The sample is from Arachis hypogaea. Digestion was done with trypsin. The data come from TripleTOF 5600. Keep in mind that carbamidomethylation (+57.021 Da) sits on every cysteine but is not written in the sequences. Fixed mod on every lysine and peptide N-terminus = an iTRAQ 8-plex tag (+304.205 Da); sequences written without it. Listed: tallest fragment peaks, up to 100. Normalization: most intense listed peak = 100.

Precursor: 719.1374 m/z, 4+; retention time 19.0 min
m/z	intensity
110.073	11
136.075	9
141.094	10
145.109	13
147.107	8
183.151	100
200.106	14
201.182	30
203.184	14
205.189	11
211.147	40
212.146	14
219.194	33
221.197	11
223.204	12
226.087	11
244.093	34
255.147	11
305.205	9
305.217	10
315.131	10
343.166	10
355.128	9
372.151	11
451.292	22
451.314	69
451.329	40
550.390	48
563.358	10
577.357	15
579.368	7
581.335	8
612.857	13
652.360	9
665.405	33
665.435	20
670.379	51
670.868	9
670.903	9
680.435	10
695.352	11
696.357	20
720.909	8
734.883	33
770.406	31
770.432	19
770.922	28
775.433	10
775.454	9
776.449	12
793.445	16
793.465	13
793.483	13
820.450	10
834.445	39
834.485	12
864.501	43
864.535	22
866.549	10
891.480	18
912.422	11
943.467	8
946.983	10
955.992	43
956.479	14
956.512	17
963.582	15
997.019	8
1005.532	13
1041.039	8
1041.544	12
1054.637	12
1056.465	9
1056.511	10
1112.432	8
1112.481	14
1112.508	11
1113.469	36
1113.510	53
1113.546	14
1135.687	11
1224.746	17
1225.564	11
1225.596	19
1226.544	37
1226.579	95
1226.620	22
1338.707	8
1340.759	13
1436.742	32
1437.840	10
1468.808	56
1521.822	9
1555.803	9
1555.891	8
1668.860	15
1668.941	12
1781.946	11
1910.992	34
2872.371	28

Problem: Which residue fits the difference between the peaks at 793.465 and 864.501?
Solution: The spacing of 71.036 matches alanine (A), whose residue mass is 71.037.

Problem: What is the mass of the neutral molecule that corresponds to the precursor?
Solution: Using (m/z − 1.00728) × 4, the mass is 2872.520 Da.

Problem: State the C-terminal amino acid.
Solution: Lysine, K.

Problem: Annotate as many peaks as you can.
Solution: 451.314 (y1) | 550.390 (y2) | 665.405 (y3) | 793.465 (y4) | 864.501 (y5) | 963.582 (y6) | 866.549 (b2) | 1054.637 (b4) | 577.357 (b5++) | 1224.746 (b6) | 670.379 (b7++) | 1468.808 (b8) | 770.432 (b9++) | 834.445 (b10++) | 1781.946 (b11) | 891.480 (b11++) | 1910.992 (b12) | 955.992 (b12++) | 1005.532 (b13++) | 1041.039 (b14++) | 775.454 (y4-H2O) | 776.449 (y4-NH3) | 1135.687 (b5-H2O) | 1521.822 (b9-H2O) | 946.983 (b12-H2O++) | 997.019 (b13-NH3++) | 315.131 (internal-AQD) | 372.151 (internal-QNE) | 1041.544 (b14++ 13C)

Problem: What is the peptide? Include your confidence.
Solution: KETSVADEAQNEVAQDVK (very high)

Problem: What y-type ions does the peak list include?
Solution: y1, y2, y3, y4, y5 and y6.